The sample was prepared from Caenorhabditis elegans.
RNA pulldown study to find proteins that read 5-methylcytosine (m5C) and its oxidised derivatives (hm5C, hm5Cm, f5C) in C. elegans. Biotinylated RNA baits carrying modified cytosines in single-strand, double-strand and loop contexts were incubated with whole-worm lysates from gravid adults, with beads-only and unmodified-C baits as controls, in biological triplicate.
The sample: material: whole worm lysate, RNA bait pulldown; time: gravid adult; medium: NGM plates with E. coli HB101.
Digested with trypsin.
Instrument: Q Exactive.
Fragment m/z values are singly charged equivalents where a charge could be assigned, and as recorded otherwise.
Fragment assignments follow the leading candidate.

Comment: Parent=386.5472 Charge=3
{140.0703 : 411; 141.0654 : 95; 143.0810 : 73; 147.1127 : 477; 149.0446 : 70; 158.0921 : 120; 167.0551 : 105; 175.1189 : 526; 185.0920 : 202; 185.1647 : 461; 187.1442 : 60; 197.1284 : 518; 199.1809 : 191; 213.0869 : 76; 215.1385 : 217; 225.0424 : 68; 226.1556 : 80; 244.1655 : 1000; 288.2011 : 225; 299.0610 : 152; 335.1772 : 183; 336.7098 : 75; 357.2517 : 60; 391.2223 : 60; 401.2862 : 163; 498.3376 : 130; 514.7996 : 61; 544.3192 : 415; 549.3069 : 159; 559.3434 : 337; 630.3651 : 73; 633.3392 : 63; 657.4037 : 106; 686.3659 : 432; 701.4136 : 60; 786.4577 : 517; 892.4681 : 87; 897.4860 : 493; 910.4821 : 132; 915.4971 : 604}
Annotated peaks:
915.50  y7
175.12  y1
786.46  y6
897.49  y7-H2O
288.20  y2
215.14  a2
401.29  y3
158.09  y1-NH3
336.71  y5++
514.80  y8++
Sequence: ELENRDLLR
Assignment confidence: secure, 99%
PTMs: none
Calculated monoisotopic mass: 1156.6200 Da
Precursor mass error: -0.2 ppm
Intensity explained: 32%
Backbone bonds with an ion: 7 of 8
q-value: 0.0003
Source protein: G patch domain-containing protein 1 homolog (gpch-1, Q21827)
Order not shown by the fragments: R5-D6